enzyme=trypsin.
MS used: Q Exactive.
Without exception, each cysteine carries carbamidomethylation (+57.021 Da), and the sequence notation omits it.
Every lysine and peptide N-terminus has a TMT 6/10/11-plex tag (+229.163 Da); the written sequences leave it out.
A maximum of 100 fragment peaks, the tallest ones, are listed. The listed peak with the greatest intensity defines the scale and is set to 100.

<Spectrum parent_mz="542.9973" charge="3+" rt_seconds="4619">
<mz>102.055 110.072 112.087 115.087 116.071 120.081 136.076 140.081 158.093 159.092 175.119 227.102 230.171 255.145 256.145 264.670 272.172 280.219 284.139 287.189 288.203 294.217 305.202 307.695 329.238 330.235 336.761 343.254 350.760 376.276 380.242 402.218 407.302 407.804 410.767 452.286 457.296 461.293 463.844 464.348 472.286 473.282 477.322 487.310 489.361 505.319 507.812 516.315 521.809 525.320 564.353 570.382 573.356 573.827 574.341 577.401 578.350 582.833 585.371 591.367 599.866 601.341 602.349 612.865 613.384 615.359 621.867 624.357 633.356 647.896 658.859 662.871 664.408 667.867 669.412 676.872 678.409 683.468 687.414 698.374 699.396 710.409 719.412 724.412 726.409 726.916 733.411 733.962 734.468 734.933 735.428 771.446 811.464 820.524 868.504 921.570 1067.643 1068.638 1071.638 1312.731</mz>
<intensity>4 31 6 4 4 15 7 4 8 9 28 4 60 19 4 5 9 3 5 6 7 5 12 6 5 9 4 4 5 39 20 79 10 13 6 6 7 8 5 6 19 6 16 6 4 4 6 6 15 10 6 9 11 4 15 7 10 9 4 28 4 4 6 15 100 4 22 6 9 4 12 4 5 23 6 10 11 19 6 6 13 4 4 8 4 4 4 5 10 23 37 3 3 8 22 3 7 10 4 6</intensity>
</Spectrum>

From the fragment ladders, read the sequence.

The precursor m/z of 542.9973 at charge 3+ translates to a neutral mass of 1625.970 Da.

The y-ion series, read from the C-terminus, with a start of 19.018 (water plus a proton):
y1 175.119: +156.101 = R
y2 272.172: +97.053 = P
y4 472.286: +200.114 = a mass that would fit L/I + S, or T + V
y5 585.371: +113.085 = L/I
y6 771.446: +186.075 = W
y7 868.504: +97.058 = P
From the last y ion to the intact peptide (MH+): 758.47 = a gap of unknown composition

b ladder, read from the N-terminal end, beginning with a proton (1.007):
b1 287.189: +286.182 = G with the terminal +229.16
b2 402.218: +115.029 = a gap consistent with D

Across the two ladders, b 402.218 to the complement of y 868.504: 357.26 = K(+229.16)

So far the sequence reads G{115.029}KPWL{200.114}PR, with masses in place of the unread parts. L = Leu or Ile.

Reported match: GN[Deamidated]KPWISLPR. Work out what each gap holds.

115.029 = N[Deamidated] (calculated 115.027)
200.114 = SL (calculated 200.116)
The peptide's calculated mass is 1625.966 Da.

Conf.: 99%
Peak annotations: 112.09 [immonium R-NH3], 158.09 [y_1-NH3], 159.09 [immonium W], 175.12 [y_1], 230.17 [whole tag], 255.15 [y_2-NH3], 272.17 [y_2], 287.19 [b_1], 380.24 [b_3²⁺], 402.22 [b_2], 472.29 [y_4], 521.81 [b_5²⁺], 578.35 [b_6²⁺], 585.37 [y_5], 612.87 [b_7-H2O²⁺], 613.38 [y_8²⁺], 621.87 [b_7²⁺], 678.41 [b_8²⁺], 771.45 [y_6], 868.50 [y_7]